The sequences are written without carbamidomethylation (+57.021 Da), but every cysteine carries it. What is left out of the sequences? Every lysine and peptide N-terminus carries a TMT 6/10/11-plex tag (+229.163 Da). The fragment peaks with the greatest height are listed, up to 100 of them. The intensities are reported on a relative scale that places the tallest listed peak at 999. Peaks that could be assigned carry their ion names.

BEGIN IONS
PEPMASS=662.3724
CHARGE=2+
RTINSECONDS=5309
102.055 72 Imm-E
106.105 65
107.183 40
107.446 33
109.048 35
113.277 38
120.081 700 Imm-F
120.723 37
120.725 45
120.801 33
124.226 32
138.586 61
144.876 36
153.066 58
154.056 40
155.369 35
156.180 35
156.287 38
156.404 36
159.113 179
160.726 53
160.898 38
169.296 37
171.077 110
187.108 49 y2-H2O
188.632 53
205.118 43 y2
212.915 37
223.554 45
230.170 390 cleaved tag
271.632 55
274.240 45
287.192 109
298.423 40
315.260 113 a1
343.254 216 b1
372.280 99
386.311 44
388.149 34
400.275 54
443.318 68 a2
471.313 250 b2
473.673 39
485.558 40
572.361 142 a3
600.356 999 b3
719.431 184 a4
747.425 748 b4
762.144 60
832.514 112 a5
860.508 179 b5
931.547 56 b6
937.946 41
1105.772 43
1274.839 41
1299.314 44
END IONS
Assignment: LQEFLATSVS, probability 99%
Elemental formula: C57[13C]4H99N12[15N]O19
Matched intensity: 68%
Backbone bonds with an ion: 7 of 9
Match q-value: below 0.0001
Protein: ENL/AF9-related, isoform B (ear, A0A0B4KG69)
Measured neutral mass: 1322.730 Da

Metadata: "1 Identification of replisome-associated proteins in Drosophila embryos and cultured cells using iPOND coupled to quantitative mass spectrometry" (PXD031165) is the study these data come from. This sample is of Drosophila melanogaster origin. Sample details: material: whole embryos; time: 3-5 h after egg laying (post-MZT); extract: iPOND streptavidin pull-down of EdU-labelled nascent chromatin; multiplexed conditions: EdU pulse and thymidine chase replicates. Peptides were generated by digestion with trypsin. The fragmentation method was HCD.